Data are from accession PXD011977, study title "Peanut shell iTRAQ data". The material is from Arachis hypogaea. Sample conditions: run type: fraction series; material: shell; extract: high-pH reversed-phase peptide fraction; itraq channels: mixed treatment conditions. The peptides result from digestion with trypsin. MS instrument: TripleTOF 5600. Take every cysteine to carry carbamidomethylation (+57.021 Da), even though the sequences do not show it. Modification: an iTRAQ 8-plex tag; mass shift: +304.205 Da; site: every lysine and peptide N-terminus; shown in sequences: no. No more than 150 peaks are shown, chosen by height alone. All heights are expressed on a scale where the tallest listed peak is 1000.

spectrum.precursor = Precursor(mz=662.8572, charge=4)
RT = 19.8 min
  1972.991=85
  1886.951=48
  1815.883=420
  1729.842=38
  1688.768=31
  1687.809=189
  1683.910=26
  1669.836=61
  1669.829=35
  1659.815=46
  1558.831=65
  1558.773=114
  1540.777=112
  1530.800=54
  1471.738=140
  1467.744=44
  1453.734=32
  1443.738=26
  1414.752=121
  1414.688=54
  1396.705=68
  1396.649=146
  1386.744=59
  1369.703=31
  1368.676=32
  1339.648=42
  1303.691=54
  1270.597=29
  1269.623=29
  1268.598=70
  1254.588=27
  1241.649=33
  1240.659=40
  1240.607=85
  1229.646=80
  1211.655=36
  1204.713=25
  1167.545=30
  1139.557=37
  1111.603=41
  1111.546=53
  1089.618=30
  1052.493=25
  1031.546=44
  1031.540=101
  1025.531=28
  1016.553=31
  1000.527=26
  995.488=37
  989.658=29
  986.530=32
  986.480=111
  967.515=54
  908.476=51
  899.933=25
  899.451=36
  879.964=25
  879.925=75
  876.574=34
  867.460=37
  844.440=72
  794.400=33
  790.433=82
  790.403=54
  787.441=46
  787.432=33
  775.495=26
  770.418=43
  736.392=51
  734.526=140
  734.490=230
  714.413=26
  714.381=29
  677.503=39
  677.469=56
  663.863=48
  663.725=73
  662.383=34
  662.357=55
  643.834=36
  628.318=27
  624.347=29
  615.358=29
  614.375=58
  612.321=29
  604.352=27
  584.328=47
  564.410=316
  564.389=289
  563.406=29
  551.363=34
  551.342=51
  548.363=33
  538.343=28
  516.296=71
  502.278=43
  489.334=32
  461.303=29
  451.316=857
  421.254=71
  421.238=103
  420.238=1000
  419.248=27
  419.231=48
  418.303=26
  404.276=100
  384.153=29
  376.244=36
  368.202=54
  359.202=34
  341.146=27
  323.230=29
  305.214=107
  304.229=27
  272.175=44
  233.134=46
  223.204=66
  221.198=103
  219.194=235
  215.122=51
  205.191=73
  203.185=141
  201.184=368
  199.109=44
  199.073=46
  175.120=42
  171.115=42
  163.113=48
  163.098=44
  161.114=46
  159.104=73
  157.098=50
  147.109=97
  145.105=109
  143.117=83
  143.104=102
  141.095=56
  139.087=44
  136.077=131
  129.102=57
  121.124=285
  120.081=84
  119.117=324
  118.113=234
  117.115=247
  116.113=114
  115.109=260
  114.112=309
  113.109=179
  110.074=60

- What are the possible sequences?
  {"DPNRPFPTGQGSEAGVGLLK": "99%"}

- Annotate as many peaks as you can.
  reporter 113.109; reporter 114.112; reporter 115.109; reporter 116.113; reporter 117.115; reporter 118.113; reporter 119.117; internal PNR 368.202; b1 420.238; b1 M+1 421.238; y1 451.316; y2 564.410; internal PNRPF 612.321; b9++ 643.834; y3 677.469; y4 734.490; b11++ 736.392; b4-NH3 770.418; b4 787.432; b5-NH3 867.460; b14++ 879.925; b15-H2O++ 899.451; b15-NH3++ 899.933; b17++ 986.480; b6 1031.546; b7-NH3 1111.603; b8-H2O 1211.655; b8 1229.646; b9-NH3 1269.623; b10-H2O 1396.705; b10 1414.752; b11-H2O 1453.734; b11 1471.738; b12-H2O 1540.777; b12 1558.773; a13 1659.815; b13-H2O 1669.829; b13 1687.809; b15 1815.883

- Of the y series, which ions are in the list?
  y1, y2, y3 and y4.

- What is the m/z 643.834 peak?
  The peak at m/z 643.834 is assigned to b9++, which represents the first 9 residues (DPNRPFPTG), charge 2+.

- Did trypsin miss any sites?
  No, none.

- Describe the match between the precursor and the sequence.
  From the calculated m/z, 662.8709, an error of -20.6 ppm follows.